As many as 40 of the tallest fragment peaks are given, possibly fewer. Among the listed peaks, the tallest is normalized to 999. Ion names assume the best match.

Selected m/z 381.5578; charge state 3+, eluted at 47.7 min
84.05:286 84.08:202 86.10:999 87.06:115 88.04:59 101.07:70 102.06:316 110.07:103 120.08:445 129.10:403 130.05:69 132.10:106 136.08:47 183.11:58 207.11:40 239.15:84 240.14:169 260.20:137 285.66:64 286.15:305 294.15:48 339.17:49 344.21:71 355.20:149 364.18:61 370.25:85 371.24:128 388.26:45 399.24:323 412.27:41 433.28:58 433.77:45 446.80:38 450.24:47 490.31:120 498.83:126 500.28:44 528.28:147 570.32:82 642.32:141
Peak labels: y1 +L = 132.10, y2 +K = 260.20, y3 +Q = 388.26, b2 +RE = 286.15, b3 +L = 399.24, b4 +E = 528.28, b5 +N = 642.32, y3-H2O = 370.25, a3 = 371.24, a4 = 500.28, Imm-E-H2O = 84.05, Imm-K-NH3 = 84.08, Imm-L/I = 86.10, Imm-N = 87.06, Imm-Q = 101.07, Imm-E = 102.06
Rank 1: RELENLQKL (almost certain)
Mods: none; Matched intensity: 58%; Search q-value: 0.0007; Taxon: Homo sapiens; Neutral mass: 1141.652 Da; Order not fixed by the main ion series: R1-E2

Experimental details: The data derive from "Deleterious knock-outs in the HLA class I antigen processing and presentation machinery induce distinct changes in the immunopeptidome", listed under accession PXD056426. This one is from Homo sapiens. Experimental condition: strain: HAP1; material: cultured cells; extract: HLA class I immunopeptides (W6/32 immunoprecipitation). These are peptides measured without any protease digest. Fragment spectra were generated by HCD and measured on Q Exactive HF.